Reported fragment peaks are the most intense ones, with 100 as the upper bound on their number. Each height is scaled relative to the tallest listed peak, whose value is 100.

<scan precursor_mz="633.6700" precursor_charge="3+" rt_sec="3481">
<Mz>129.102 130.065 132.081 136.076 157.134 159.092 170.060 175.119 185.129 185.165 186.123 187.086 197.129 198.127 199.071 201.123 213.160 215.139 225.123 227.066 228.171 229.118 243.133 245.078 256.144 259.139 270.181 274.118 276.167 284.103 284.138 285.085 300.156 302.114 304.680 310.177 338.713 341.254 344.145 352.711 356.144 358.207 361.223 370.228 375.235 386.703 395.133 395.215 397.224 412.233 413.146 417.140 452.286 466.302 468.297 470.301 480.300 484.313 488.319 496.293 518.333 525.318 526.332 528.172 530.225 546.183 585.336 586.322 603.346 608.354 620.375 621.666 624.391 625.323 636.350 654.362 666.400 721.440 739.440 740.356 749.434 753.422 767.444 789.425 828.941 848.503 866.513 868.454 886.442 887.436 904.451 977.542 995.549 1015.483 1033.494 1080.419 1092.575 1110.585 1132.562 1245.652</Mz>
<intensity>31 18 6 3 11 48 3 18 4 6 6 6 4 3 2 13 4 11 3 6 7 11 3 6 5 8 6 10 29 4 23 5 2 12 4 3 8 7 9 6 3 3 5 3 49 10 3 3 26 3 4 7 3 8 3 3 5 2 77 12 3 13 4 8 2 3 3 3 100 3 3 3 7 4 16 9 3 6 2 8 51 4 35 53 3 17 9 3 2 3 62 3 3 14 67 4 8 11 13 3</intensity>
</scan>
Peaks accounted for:
175.119  y1+ +R
276.167  y2+ +T
375.235  y3+ +V
488.319  y4+ +L
603.346  y5+ +D
789.425  y6+ +W
395.215  y6++
904.451  y7+ +D
1033.494  y8+ +E
1132.562  y9+ +V
1245.652  y10+ +L
828.941  y13++ +KPW
243.133  b2+ +EL
654.362  b5+ +KPW
767.444  b6+ +L
866.513  b7+ +V
995.549  b8+ +E
1110.585  b9+ +D
259.139  y2-NH3+
358.207  y3-NH3+
585.336  y5-H2O+
586.322  y5-NH3+
386.703  y6-NH3++
886.442  y7-H2O+
1015.483  y8-H2O+
225.123  b2-H2O+
636.350  b5-H2O+
749.434  b6-H2O+
848.503  b7-H2O+
977.542  b8-H2O+
1092.575  b9-H2O+
215.139  a2+
185.165  int. LV-CO
201.123  int. VT
213.160  int. LV
227.066  int. ED-H2O
229.118  int. VE
245.078  int. ED
256.144  int. PW-CO
274.118  int. DW-CO
284.138  int. PW
302.114  int. DW
344.145  int. VED
397.224  int. PWL
412.233  int. KPW
417.140  int. DWD
496.293  int. PWLV
525.318  int. LKPW
530.225  int. VEDW
546.183  int. EDWD
740.356  int. PWLVED
159.092  Imm-W
Top candidate: ELKPWLVEDWDLVTR - secure
Elemental formula: C89H135N21O25; Precursor error: -3.0 ppm; Backbone bonds with an ion: 11 of 14; Protein match: Mortality factor 4-like protein 2 (MORF4L2, Q15014); Protein positions: 128-142; Observed mass: 1897.988 Da; Order not shown by the fragments: E1-L2, K3-W5

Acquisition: Taxon: Homo sapiens. Spectra were acquired by HCD fragmentation.